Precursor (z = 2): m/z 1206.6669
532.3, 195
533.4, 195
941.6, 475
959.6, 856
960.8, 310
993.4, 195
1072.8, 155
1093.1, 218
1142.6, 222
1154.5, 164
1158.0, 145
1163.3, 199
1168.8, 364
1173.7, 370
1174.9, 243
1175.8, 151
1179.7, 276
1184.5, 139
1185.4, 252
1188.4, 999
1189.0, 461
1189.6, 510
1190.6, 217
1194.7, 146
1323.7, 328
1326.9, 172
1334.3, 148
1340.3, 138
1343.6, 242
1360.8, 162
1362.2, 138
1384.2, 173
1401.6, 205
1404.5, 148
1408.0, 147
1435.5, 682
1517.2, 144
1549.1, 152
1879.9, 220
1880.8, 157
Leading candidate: [-17.0265]-QTTIISPTSVDITIPTSLATLTR, 0.60 / other, 0.40
Precursor neutral mass: 2411.319 Da
Peak identities:
532.3, 195 (unknown)
533.4, 195 (unknown)
941.6, 475 (y9-H2O)
959.6, 856 (y9)
960.8, 310 (y9 iso1)
993.4, 195 (b10-H2O or y19++)
1072.8, 155 (y10)
1093.1, 218 (unknown)
1142.6, 222 (unknown)
1154.5, 164 (unknown)
1158.0, 145 (unknown)
1163.3, 199 (unknown)
1168.8, 364 (unknown)
1173.7, 370 (y11)
1174.9, 243 (y11 iso1)
1175.8, 151 (unknown)
1179.7, 276 (unknown)
1184.5, 139 (unknown)
1185.4, 252 (unknown)
1188.4, 999 (unknown)
1189.0, 461 (unknown)
1189.6, 510 (unknown)
1190.6, 217 (unknown)
1194.7, 146 (unknown)
1323.7, 328 (b13-NH3)
1326.9, 172 (unknown)
1334.3, 148 (unknown)
1340.3, 138 (unknown)
1343.6, 242 (unknown)
1360.8, 162 (unknown)
1362.2, 138 (unknown)
1384.2, 173 (unknown)
1401.6, 205 (y13)
1404.5, 148 (unknown)
1408.0, 147 (unknown)
1435.5, 682 (unknown)
1517.2, 144 (unknown)
1549.1, 152 (unknown)
1879.9, 220 (unknown)
1880.8, 157 (unknown)

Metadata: The sample comes from Magallana gigas. The sample was digested using trypsin. Fragmentation: CID. Expect fragment mass errors of up to 0.5 m/z.